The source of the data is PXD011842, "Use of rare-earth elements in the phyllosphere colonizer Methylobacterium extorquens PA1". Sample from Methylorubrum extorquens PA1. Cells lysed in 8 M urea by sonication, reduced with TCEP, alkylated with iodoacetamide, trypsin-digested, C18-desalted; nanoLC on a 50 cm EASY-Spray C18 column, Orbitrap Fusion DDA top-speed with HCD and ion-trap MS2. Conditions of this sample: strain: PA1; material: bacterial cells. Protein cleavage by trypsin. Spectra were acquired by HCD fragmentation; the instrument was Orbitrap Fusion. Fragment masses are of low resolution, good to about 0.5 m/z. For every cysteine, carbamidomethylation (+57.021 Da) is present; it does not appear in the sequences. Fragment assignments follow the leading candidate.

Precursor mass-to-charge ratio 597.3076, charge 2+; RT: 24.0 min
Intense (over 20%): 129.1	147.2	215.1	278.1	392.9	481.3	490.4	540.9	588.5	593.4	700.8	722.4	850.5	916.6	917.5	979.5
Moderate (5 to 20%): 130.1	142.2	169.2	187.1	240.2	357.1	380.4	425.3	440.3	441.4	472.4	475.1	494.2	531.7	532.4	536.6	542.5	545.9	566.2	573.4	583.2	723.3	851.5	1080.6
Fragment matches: y(1)+ at 147.2, y(2)+ at 278.1, y(4)+ at 494.2, y(5)+ at 593.4, y(6)+ at 722.4, y(7)+ at 850.5, y(8)+ at 979.5, y(8)++ at 490.4, y(9)+ at 1080.6, y(9)++ at 540.9, b(2)+ at 215.1, b(4)+ at 472.4, b(8)+ at 916.6, y(1)-H2O+ at 129.1, b(5)-H2O+ at 583.2, a(2)+ at 187.1, a(5)+ at 573.4, prec-H2O++ at 588.5, y(6)+ M+1 at 723.3, b(8)+ M+1 at 917.5
Top candidate: LTEKEVTDMK, probability 0.99
PTMs: none
Molecular formula: C50H88N12O19S
Precursor mass error: -0.2 ppm
Bond coverage: 8 of 9
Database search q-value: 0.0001
Protein's organism: Methylorubrum extorquens